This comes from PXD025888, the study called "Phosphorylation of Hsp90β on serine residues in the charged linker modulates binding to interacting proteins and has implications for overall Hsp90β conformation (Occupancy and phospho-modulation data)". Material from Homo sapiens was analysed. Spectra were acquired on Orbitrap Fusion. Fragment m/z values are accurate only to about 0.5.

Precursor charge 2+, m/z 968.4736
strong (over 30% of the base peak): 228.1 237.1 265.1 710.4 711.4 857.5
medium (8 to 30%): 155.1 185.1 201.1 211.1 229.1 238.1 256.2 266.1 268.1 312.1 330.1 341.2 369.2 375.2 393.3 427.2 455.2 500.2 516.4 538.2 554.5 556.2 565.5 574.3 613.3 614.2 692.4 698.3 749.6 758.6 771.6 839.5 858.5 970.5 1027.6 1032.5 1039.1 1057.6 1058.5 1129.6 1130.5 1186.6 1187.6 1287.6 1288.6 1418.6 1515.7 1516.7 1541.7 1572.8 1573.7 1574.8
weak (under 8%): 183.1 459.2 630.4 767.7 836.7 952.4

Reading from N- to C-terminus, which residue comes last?
Lysine, written K.

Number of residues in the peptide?
17 residues.

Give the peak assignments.
y6 = 710.4 | a2 = 237.1 | b2 = 265.1 | y6+i = 711.4 | y7 = 857.5 | y9 = 1057.6 | y11 = 1287.6 | y6-H2O = 692.4 | y14+i = 1573.7 | y11+i = 1288.6 | y3 = 393.3 | y14 = 1572.8 | y9+i = 1058.5 | y10 = 1186.6 | y1 = 155.1 | y10+i = 1187.6 | y7+i = 858.5 | y13 = 1515.7 | y2 = 256.2 | y13+i = 1516.7 | y8 = 970.5 | y5 = 613.3 | b5-H2O = 500.2 | y13-H2O²⁺ = 749.6 | y7-H2O = 839.5 | y4 = 556.2 | y4-H2O = 538.2 | y13²⁺ = 758.6 | y3-H2O = 375.2 | y12 = 1418.6 | y8-H2O = 952.4 | y15²⁺ = 836.7

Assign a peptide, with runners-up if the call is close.
TYVGPMTESLFPGYHTK[Label:13C(6)15N(2)]
Reliability: secure

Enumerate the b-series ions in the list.
b2.